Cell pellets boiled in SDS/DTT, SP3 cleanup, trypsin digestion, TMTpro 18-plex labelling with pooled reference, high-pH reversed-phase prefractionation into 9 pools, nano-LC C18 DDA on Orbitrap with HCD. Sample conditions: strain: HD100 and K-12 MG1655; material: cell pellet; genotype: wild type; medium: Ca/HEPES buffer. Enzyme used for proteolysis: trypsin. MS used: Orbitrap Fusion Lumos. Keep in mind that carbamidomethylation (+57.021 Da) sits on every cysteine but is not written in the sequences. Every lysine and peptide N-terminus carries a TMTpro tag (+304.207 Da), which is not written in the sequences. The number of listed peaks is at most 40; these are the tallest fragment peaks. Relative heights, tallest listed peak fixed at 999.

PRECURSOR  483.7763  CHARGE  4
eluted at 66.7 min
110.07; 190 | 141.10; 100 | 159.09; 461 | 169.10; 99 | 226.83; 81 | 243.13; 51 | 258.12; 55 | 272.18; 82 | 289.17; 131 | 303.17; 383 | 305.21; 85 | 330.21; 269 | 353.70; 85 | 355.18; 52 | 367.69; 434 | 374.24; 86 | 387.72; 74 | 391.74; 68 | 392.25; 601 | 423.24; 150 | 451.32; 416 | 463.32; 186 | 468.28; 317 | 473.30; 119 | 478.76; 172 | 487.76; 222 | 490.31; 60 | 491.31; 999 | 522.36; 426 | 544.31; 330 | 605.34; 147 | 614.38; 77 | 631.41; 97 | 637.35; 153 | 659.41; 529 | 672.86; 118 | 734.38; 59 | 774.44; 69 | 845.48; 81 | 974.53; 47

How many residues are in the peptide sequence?
Its length is 12 residues.

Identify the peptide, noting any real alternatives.
SVPAWLEADHAK
Est. probability: 99%

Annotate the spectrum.
451.32 = y(1), 522.36 = y(2), 330.21 = y(3)^2+, 774.44 = y(4), 387.72 = y(4)^2+, 423.24 = y(5)^2+, 974.53 = y(6), 487.76 = y(6)^2+, 544.31 = y(7)^2+, 637.35 = y(8)^2+, 672.86 = y(9)^2+, 392.25 = b(1), 491.31 = b(2), 659.41 = b(4), 845.48 = b(5), 478.76 = y(6)-H2O^2+, 473.30 = b(2)-H2O, 463.32 = a(2), 631.41 = a(4), 141.10 = internal PA-CO, 169.10 = internal PA, 243.13 = internal LE, 258.12 = internal AW, 355.18 = internal PAW, 110.07 = imm. H, 159.09 = imm. W, 305.21 = tag ion

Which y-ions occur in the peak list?
y1, y2, y3, y4, y5, y6, y7, y8 and y9.

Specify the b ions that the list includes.
b1, b2, b4 and b5.

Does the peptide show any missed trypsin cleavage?
No missed cleavages.

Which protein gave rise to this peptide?
Small ribosomal subunit protein uS4A (rpsD1, Q6MJ35), residues 168 to 179.